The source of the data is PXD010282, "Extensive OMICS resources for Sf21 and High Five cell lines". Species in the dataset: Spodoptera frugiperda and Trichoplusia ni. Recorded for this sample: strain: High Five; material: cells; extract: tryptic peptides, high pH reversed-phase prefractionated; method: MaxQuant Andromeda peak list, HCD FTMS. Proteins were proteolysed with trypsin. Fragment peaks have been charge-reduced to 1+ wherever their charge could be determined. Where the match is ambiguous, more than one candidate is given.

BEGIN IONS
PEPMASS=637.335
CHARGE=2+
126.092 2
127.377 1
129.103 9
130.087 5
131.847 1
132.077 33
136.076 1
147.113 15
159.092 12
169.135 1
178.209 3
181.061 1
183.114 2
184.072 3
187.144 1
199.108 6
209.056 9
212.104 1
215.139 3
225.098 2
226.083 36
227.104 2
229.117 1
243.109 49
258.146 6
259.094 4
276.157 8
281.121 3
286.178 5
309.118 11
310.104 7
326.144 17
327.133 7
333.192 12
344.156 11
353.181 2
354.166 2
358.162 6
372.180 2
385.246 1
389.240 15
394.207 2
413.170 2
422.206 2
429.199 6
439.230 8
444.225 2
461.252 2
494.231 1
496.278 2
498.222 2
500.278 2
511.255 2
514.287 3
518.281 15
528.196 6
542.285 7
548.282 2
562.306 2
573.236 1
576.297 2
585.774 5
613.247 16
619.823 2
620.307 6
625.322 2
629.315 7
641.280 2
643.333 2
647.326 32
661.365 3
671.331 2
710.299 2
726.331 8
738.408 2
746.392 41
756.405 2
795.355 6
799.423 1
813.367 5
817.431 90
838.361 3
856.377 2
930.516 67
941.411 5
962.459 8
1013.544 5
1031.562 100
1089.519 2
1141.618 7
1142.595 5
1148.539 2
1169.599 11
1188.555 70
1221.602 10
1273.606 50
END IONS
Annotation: 147.113 [y1 +K]; 276.157 [y2 +E]; 389.240 [y3 +L]; 518.281 [y4 +E]; 647.326 [y5 +E]; 746.392 [y6 +V]; 817.431 [y7 +A]; 930.516 [y8 +L]; 1031.562 [y9 +T]; 243.109 [b2 +NQ]; 344.156 [b3 +T]; 129.103 [y1-18]; 130.087 [y1-17]; 258.146 [y2-18]; 629.315 [y5-18]; 799.423 [y7-18]; 1013.544 [y9-18]; 1141.618 [y10-18]; 1142.595 [y10-17]; 225.098 [b2-18]; 226.083 [b2-17]; 326.144 [b3-18]; 327.133 [b3-17]; 439.230 [b4-18]; 511.255 [b5-17]; 187.144 [internal TL-28]; 215.139 [internal TL]; 229.117 [internal VE]; 259.094 [internal EE]; 286.178 [internal TLA]; 354.166 [internal EEL-18]; 358.162 [internal VEE]; 372.180 [internal EEL]; 385.246 [internal TLAV]; 429.199 [internal AVEE]
What it could be:
1. NQTLAVEELEK 99%
PTMs: none; Chemical formula: C54H92N14O21; Explained intensity: 61%; Bond coverage: 9 of 10; Source protein: Thyroid receptor-interacting protein 11-like isoform X1 (LOC113505488, A0A7E5WV30); Measured neutral mass: 1272.655 Da